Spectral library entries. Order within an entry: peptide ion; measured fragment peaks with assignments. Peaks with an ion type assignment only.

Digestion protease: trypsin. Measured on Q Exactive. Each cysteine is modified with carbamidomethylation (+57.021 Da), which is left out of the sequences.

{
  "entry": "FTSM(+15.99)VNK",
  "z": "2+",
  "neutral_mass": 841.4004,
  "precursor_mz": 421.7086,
  "peaks": [[120.081,100,"F immonium"],[129.103,9,"y1-H2O+"],[147.113,6,"y1+"],[221.129,14,"a2+"],[231.113,2,"b2-H2O+"],[235.074,8,"int. SM(+15.99)"],[243.145,2,"y2-H2O+"],[249.123,2,"b2+"],[261.156,14,"y2+"],[360.224,6,"y3+"],[530.292,9,"y5-CH4SO+"],[594.293,8,"y5+"],[631.341,10,"y6-CH4SO+"],[695.336,5,"y6+"]]
}
Probability correct: 99%

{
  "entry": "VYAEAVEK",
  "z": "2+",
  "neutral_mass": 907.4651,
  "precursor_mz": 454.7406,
  "peaks": [[102.055,3,"E immonium"],[129.102,11,"y1-H2O+"],[130.086,4,"y1-NH3+"],[136.076,100,"Y immonium"],[147.113,8,"y1+"],[201.087,25,"int. AE"],[235.108,6,"int. YA"],[235.144,39,"a2+"],[258.146,13,"y2-H2O+"],[263.138,4,"b2+"],[272.124,26,"int. AEA"],[276.155,9,"y2+"],[371.192,4,"int. AEAV"],[375.223,4,"y3+"],[435.190,8,"int. YAEA"],[446.258,7,"y4+"],[575.306,4,"y5+"],[646.339,15,"y6+"],[809.406,6,"y7+"]]
}
Probability correct: 99%

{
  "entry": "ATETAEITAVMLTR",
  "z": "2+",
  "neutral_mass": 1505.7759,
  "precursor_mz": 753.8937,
  "peaks": [[102.055,27,"E immonium"],[145.096,18,"a2+"],[155.081,30,"b2-H2O+"],[173.092,29,"b2+"],[175.119,34,"y1+"],[201.087,11,"int. AE"],[259.139,7,"y2-NH3+"],[272.160,6,"int. TAV"],[276.166,8,"y2+"],[284.123,26,"b3-H2O+"],[302.133,15,"b3+"],[314.134,16,"int. TET-H2O"],[332.144,6,"int. TET"],[385.172,13,"b4-H2O+"],[403.184,7,"b4+"],[456.208,9,"b5-H2O+"],[520.291,18,"y4+"],[585.249,7,"b6-H2O+"],[619.355,17,"y5+"],[690.398,28,"y6+"],[791.438,100,"y7+"],[904.521,70,"y8+"],[1033.567,87,"y9+"],[1104.602,59,"y10+"],[1205.652,42,"y11+"],[1334.686,7,"y12+"]]
}
Probability correct: 99%